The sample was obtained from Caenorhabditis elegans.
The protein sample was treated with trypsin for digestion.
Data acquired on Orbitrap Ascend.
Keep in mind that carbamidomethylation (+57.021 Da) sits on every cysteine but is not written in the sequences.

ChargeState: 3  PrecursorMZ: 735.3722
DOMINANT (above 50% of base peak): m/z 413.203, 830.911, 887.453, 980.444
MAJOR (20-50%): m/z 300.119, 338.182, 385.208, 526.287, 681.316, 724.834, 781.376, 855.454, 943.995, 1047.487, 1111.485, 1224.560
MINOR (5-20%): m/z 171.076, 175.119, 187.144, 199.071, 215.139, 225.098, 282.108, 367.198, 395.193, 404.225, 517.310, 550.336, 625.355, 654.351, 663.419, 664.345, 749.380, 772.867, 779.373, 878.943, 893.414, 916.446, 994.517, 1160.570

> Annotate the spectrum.
175.119 = y1 +R, 404.225 = y3 +QT, 517.310 = y4 +I, 664.345 = y5 +M[Oxidation], 779.373 = y6 +D, 893.414 = y7 +N, 980.444 = y8 +S, 1111.485 = y9 +M, 1224.560 = y10 +L, 681.316 = y11++ +H, 724.834 = y12++ +S, 781.376 = y13++ +L, 830.911 = y14++ +V, 887.453 = y15++ +L, 943.995 = y16++ +I, 994.517 = y17++ +T, 916.446 = y8-CH4SO, 1047.487 = y9-CH4SO, 1160.570 = y10-CH4SO, 749.380 = y13-CH4SO++, 772.867 = y13-NH3++, 855.454 = y15-CH4SO++, 878.943 = y15-NH3++, 199.071 = b2-H2O, 300.119 = b3-H2O, 413.203 = b4-H2O, 526.287 = b5-H2O, 625.355 = b6-H2O, 187.144 = int TI-CO, 215.139 = int TI, 225.098 = int SH, 338.182 = int LSH

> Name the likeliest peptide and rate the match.
#1 ESTILVLSHLMSNDM[Oxidation]IQTR | 0.99

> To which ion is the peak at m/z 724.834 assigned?
mz=724.834; ion=y12++; description=the last 12 residues (SHLMSNDMIQTR), charge 2+

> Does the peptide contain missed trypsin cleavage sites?
It has none.

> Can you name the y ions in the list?
y1, y3, y4, y5, y6, y7, y8, y9, y10, y11, y12, y13, y14, y15, y16 and y17.

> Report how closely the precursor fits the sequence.
With a calculated m/z of 735.3732, the error comes to -1.3 ppm.